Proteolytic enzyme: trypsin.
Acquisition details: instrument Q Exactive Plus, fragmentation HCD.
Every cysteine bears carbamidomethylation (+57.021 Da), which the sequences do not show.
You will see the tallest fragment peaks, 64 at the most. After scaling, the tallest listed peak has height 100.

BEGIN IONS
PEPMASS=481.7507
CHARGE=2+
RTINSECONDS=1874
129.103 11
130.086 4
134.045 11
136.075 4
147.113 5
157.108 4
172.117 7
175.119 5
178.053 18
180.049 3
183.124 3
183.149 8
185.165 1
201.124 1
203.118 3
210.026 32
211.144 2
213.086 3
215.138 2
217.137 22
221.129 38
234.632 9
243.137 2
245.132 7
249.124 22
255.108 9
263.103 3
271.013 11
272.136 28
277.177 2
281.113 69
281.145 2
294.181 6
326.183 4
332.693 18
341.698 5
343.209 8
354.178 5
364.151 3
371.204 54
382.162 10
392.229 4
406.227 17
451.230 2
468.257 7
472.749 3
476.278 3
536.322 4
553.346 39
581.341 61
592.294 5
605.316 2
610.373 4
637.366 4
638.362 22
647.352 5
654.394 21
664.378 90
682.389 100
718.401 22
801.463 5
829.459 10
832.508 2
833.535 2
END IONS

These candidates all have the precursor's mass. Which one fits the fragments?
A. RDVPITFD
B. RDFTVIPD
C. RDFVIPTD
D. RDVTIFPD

Chosen: A (RDVPITFD). Totals of matched b and y ions: 12 for A, 3 for B, 3 for C and 5 for D.

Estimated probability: 0.99
Identified fragments: 134.045 -> y1+ | 183.149 -> int PI-CO | 211.144 -> int PI | 215.138 -> int IT | 221.129 -> int TF-CO | 234.632 -> b4++ | 249.124 -> int TF | 255.108 -> b2-NH3+ | 263.103 -> y2-H2O+ | 272.136 -> b2+ | 281.113 -> y2+ | 332.693 -> b6-H2O++ | 341.698 -> b6++ | 343.209 -> a3+ | 354.178 -> b3-NH3+ | 364.151 -> y3-H2O+ | 371.204 -> b3+ | 382.162 -> y3+ | 406.227 -> b7-H2O++ | 451.230 -> b4-NH3+ | 468.257 -> b4+ | 472.749 -> p-H2O++ | 553.346 -> a5+ | 581.341 -> b5+ | 592.294 -> y5+ | 654.394 -> a6+ | 664.378 -> b6-H2O+ | 682.389 -> b6+ | 801.463 -> a7+ | 829.459 -> b7+